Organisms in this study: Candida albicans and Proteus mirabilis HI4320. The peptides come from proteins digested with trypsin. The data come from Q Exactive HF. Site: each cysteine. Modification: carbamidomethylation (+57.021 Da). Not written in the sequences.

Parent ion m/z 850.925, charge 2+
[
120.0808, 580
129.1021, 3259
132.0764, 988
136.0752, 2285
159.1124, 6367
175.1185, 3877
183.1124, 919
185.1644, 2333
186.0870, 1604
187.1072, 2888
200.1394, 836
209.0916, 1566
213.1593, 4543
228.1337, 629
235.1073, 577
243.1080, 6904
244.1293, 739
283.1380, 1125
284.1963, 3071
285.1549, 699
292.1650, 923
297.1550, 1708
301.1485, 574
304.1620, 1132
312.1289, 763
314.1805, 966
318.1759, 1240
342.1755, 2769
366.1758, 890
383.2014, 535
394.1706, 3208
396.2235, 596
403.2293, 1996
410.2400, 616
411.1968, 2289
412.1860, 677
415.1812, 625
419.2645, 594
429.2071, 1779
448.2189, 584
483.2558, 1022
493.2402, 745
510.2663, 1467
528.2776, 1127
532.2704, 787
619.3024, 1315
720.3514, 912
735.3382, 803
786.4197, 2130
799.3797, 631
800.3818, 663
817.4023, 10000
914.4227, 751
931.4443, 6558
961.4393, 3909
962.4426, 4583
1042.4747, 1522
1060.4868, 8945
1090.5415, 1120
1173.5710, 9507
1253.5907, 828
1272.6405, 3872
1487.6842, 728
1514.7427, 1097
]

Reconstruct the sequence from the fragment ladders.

Charge 2+ and m/z 850.925 put the neutral mass of the precursor at 1699.835 Da.

y series from the C-terminal end, starting value H2O + H+ (19.018):
y1 175.1185: +156.1007 = R
y2 304.1620: +129.0435 = E
y3 403.2293: +99.0673 = V
y4 532.2704: +129.0411 = E
y5 619.3024: +87.0320 = S
y6 720.3514: +101.0490 = T
y7 817.4023: +97.0509 = P
y8 931.4443: +114.0420 = N
y9 1060.4868: +129.0425 = E
y10 1173.5710: +113.0842 = L/I
y11 1272.6405: +99.0695 = V
y? 1514.7427: +242.1022 = a gap, perhaps N + Q
Going from the last y ion to the whole peptide (MH+): 186.10 = a gap, perhaps S + V

b ladder, read from the N-terminal end, beginning with a proton (1.007):
b2 187.1072: +186.0999 = a gap, perhaps S + V
b3 244.1293: +57.0221 = G
b4 301.1485: +57.0192 = G
b5 429.2071: +128.0586 = Q
b6 528.2776: +99.0705 = V

Partial sequence: [gap 186.0999]GGQVLENPTSEVER. I and L are not distinguished.

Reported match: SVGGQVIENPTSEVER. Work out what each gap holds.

SV weighs 186.100, for the gap of 186.0999.
The peptide's calculated mass is 1699.838 Da.

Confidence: very high
Matched peaks:
* 159.11 = a2
* 175.12 = y1
* 185.16 = internal VI-28
* 186.09 = internal GQ
* 187.11 = b2
* 200.14 = internal QV-28
* 213.16 = internal VI
* 228.13 = internal QV
* 243.11 = internal GGQ
* 244.13 = b3
* 283.14 = b4-18
* 285.15 = internal GQV
* 301.15 = b4
* 304.16 = y2
* 342.18 = internal VGGQ
* 403.23 = y3
* 411.20 = b5-18
* 412.19 = b5-17
* 415.18 = internal PTSE
* 429.21 = b5
* 510.27 = b6-18
* 528.28 = b6
* 532.27 = y4
* 619.30 = y5
* 720.35 = y6
* 800.38 = y7-17
* 817.40 = y7
* 914.42 = y8-17
* 931.44 = y8
* 1042.47 = y9-18
* 1060.49 = y9
* 1173.57 = y10
* 1272.64 = y11
* 1514.74 = y14